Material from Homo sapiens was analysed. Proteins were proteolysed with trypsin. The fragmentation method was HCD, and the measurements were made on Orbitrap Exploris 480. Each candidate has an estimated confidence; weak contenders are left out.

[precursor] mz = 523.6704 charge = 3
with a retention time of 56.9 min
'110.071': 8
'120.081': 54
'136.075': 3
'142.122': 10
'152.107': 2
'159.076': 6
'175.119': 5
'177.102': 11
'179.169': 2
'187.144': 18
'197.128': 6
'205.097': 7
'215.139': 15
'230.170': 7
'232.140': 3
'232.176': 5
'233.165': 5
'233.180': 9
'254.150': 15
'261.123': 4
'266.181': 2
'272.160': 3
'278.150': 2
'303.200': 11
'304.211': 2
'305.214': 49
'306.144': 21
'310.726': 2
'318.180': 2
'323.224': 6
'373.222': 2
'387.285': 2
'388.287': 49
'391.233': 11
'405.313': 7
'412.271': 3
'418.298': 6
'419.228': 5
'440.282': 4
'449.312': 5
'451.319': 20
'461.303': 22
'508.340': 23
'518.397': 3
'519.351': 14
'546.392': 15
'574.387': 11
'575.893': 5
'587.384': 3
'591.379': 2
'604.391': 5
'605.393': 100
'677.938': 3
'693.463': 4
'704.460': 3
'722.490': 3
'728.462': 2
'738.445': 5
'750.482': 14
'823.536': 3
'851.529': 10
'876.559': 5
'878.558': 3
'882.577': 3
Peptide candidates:
  ITGFLK(tmtpro)PGK(tmtpro) (secure, 99%)
Mass error: -3.4 ppm
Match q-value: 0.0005
Species: Homo sapiens
Ion assignments:
| m/z | ion |
|---|---|
| 605.39 | y3 |
| 120.08 | immonium F |
| 305.21 | cleaved tag |
| 508.34 | y2 |
| 306.14 | TGF internal |
| 451.32 | y1 |
| 187.14 | a2 |
| 215.14 | b2 |
| 254.15 | b3-H2O |
| 546.39 | LK(tmtpro) internal |
| 750.48 | GFLK(tmtpro) internal |
| 519.35 | y4^2+ |
| 177.10 | GF-CO internal |
| 391.23 | a4 |
| 303.20 | y3^2+ |
| 205.10 | GF internal |
| 159.08 | TG internal |
| 197.13 | b2-H2O |
| 419.23 | b4 |
| 575.89 | y5^2+ |
| 693.46 | FLK(tmtpro) internal |
| 272.16 | b3 |
| 518.40 | LK(tmtpro)-CO internal |
| 677.94 | y7^2+ |
| 587.38 | y3-H2O |
| 318.18 | GFL internal |
| 728.46 | y8^2+ |